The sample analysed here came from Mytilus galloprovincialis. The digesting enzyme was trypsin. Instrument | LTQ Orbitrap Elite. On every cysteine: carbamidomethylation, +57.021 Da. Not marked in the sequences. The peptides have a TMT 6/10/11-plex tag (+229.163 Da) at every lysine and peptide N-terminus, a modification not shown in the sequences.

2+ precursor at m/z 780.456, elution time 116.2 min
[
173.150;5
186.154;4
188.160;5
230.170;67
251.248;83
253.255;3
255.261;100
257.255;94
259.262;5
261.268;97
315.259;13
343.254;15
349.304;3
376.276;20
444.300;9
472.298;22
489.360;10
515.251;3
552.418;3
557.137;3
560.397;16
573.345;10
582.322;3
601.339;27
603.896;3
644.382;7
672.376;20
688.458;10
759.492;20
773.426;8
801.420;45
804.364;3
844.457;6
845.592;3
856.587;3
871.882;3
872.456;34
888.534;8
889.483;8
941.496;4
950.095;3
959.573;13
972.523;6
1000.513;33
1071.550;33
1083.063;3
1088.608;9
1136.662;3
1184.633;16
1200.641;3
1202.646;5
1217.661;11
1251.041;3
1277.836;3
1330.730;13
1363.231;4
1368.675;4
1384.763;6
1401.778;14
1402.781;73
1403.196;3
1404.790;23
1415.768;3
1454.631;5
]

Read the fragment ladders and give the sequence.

In neutral form, the 2+ precursor at m/z 780.456 has a mass of 1558.897 Da.

y series | from C-terminus | start H2O + H+ (19.018):
y1 376.276: +357.258 = K(+229.16)
y2 489.360: +113.084 = L/I
y3 560.397: +71.037 = A
y4 688.458: +128.061 = Q
y5 759.492: +71.034 = A
y6 888.534: +129.042 = E
y7 959.573: +71.039 = A
y8 1088.608: +129.035 = E
y9 1217.661: +129.053 = E
Intact peptide (MH+) less the final y ion: 342.24 = L/I with the terminal +229.16

b ions in order from the N-terminus, measured from a proton (1.007):
b1 343.254: +342.247 = L/I with the terminal +229.16
b2 472.298: +129.044 = E
b3 601.339: +129.041 = E
b4 672.376: +71.037 = A
b5 801.420: +129.044 = E
b6 872.456: +71.036 = A
b7 1000.513: +128.057 = Q
b8 1071.550: +71.037 = A
b9 1184.633: +113.083 = L/I
Last b ion to MH+ minus water: 357.26 = K(+229.16)

The sequence assigned to this spectrum is LEEAEAQALK, and its computed mass is 1558.897 Da. The ladders do not distinguish L from I.

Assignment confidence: 0.99
Peak assignments: y1 at 376.276; y2 at 489.360; y3 at 560.397; y4 at 688.458; y5 at 759.492; y6 at 888.534; y7 at 959.573; y8 at 1088.608; y9 at 1217.661; b1 at 343.254; b2 at 472.298; b3 at 601.339; b4 at 672.376; b5 at 801.420; b6 at 872.456; b7 at 1000.513; b8 at 1071.550; b9 at 1184.633; y9-NH3 at 1200.641; a1 at 315.259; a2 at 444.300; a3 at 573.345; a4 at 644.382; a5 at 773.426; a6 at 844.457; a7 at 972.523; tag ion at 230.170